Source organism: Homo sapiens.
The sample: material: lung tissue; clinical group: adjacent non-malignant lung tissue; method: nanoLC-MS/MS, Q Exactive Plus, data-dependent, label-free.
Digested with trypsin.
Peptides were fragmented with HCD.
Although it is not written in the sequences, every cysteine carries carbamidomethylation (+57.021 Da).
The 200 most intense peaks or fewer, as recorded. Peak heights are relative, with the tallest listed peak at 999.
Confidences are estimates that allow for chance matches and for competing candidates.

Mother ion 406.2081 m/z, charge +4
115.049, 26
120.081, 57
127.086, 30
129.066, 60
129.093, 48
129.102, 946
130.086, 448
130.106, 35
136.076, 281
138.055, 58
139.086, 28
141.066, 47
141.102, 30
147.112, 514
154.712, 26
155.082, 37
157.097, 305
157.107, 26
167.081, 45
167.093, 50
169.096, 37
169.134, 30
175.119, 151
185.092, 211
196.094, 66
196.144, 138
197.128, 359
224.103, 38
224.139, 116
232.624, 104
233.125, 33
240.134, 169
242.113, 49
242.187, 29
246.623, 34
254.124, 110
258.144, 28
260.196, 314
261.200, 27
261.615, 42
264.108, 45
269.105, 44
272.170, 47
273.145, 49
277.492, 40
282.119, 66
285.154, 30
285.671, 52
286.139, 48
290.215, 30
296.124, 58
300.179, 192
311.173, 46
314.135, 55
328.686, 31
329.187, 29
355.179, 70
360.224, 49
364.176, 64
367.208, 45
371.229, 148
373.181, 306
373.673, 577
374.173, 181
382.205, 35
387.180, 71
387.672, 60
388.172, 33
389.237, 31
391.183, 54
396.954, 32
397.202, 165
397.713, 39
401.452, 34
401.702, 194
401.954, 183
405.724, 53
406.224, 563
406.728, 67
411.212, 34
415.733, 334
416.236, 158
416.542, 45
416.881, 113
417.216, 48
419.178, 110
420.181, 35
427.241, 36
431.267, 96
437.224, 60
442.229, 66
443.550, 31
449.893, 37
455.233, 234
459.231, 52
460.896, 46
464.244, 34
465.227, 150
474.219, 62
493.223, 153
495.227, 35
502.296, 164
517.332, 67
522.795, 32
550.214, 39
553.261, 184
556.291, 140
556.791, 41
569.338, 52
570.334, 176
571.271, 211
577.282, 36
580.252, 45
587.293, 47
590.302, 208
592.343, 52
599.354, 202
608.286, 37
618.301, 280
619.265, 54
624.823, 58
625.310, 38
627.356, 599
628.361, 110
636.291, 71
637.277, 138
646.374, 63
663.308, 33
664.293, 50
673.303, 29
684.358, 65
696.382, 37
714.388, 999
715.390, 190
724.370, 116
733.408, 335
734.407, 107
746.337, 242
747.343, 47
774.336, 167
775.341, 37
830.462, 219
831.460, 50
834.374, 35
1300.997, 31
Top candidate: QLMHSGHPSEKEIK isolated at M+1
Chance of being right: 0.90
Calculated mass: 1619.8090 Da
Share of listed intensity explained: 38%
Backbone bonds with an ion: 9 of 13
Source protein: Spectrin beta chain, non-erythrocytic 1 (SPTBN1, Q01082)
Ion assignments: y1-18 (129.102) | y1-17 (130.086) | y1-18 isotope (130.106) | y1 (147.112) | b2-18 (224.139) | y2-18 (242.187) | b4-18^2+ (246.623) | y2 (260.196) | y2 isotope (261.200) | int(HSG-18) (264.108) | y7^3+ (277.492) | int(HSG) (282.119) | int(PSE-18) (296.124) | int(PSE) (314.135) | b3-18 (355.179) | y6^2+ (367.208) | y3-18 (371.229) | b7-18^2+ (387.180) | b7-17^2+ (387.672) | b7-17^2+ isotope (388.172) | y3 (389.237) | parent-18^4+ (401.452) | parent-17^4+ (401.702) | parent-17^4+ isotope (401.954) | y7^2+ (415.733) | y7^2+ isotope (416.236) | y11^3+ (416.881) | y11^3+ isotope (417.216) | int(HSGH) (419.178) | int(HSGH) isotope (420.181) | int(PSEK) (442.229) | int(SEKE) (474.219) | b4-17 (493.223) | y4 (517.332) | y10^2+ (556.291) | y10^2+ isotope (556.791) | int(PSEKE) (571.271) | b5-17 (580.252) | b11-17^2+ (608.286) | y11^2+ (624.823) | b6-18 (636.291) | b6-17 (637.277) | y5 (646.374) | int(PSEKEI) (684.358) | y6 (733.408) | y6 isotope (734.407) | b7-17 (774.336) | b7-17 isotope (775.341) | y7 (830.462) | y7 isotope (831.460)